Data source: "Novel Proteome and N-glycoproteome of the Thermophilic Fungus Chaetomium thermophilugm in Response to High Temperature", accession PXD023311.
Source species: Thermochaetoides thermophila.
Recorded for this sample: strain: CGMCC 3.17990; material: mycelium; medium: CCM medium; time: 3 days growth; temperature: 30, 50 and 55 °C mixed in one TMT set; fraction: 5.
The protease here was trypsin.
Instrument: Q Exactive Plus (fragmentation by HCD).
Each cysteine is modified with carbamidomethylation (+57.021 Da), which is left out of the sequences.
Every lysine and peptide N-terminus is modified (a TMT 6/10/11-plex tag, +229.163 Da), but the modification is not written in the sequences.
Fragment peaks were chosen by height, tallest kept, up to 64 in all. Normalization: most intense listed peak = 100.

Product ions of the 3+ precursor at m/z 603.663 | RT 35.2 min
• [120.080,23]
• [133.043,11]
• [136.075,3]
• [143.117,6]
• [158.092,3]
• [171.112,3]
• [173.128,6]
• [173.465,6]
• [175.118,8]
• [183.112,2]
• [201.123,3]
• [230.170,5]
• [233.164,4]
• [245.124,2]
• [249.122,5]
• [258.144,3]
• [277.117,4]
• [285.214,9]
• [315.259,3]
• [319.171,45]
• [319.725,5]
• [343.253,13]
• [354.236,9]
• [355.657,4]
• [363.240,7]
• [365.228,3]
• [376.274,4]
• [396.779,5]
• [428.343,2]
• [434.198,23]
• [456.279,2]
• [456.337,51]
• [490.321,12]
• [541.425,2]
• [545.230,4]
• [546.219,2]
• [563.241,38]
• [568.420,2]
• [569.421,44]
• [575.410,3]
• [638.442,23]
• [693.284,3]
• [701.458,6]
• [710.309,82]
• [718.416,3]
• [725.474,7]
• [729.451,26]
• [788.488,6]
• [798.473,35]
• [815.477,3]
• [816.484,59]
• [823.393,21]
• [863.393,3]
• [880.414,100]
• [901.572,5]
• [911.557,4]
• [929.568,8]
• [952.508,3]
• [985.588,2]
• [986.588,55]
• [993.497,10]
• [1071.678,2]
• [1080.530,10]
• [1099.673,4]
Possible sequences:
- LLLCSLGLFEDGSR: confident
Modified residues: only the fixed ones; Elemental formula: C77[13C]4H134N19[15N]O24S; Calculated mass: 1807.9705 Da; Explained intensity: 87%; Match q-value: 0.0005; Protein match: Uncharacterized protein CTHT_0071780 (CTHT_0071780, P0CT47); Protein positions: 647-660; Protein's organism: Chaetomium thermophilum; Measured neutral mass: 1807.967 Da; Residues the ladder does not order: G12-S13
Ion assignments:
y(8): 880.414
y(6): 710.309
b(5): 816.484
b(7): 986.588
b(2): 456.337
y(3): 319.171
b(3): 569.421
y(5): 563.241
b(5)-18: 798.473
b(4): 729.451
y(4): 434.198
immonium F: 120.080
y(7): 823.393
b(1): 343.253
immonium C(cam): 133.043
y(9): 993.497
y(10): 1080.530
b(6): 929.568
y(1): 175.118
a(5): 788.488
int. SL-28: 173.128
a(4): 701.458
int. LG-28: 143.117
whole tag: 230.170
int. FE-28: 249.122
a(6): 901.572
b(8): 1099.673
y(5)-18: 545.230
y(6)^2: 355.657
int. FE: 277.117
b(6)-18: 911.557
y(6)-17: 693.284
a(1): 315.259
y(1)-17: 158.092
y(8)-17: 863.393
int. SL: 201.123
int. LG: 171.112
int. SLG: 258.144
y(2)-17: 245.124
a(3): 541.425
int. SL-18: 183.112
a(2): 428.343
y(5)-17: 546.219
a(8): 1071.678